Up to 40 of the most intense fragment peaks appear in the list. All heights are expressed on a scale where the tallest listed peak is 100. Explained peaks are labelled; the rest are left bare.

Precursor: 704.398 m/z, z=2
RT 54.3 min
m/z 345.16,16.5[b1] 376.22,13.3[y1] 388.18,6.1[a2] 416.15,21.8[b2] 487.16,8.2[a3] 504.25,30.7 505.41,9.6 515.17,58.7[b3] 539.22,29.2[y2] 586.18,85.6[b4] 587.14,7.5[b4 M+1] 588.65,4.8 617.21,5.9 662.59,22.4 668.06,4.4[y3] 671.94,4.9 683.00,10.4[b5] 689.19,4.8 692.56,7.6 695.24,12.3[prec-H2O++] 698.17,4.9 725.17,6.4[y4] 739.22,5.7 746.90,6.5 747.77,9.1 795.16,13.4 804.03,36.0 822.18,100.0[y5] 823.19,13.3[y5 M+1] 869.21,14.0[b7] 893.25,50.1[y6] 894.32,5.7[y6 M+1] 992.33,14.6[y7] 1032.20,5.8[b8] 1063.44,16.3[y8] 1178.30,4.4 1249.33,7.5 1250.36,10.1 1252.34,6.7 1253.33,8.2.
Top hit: (tmt)-DAVAPGEYK(tmt)
Est. probability: 0.99
Other contenders: -
Modified residues: a TMT 6/10/11-plex tag on the N-terminus and a TMT 6/10/11-plex tag on K9
Monoisotopic mass: 1406.7811 Da
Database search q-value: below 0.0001
Measured neutral mass: 1406.781 Da
Stretches of unproven order: none

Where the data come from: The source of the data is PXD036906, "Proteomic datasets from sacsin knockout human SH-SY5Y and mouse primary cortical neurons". The biological source of the sample is Mus musculus. Enzyme: trypsin. MS/MS fragmentation: CID. Low-resolution MS/MS; allow 0.5 m/z on fragment masses.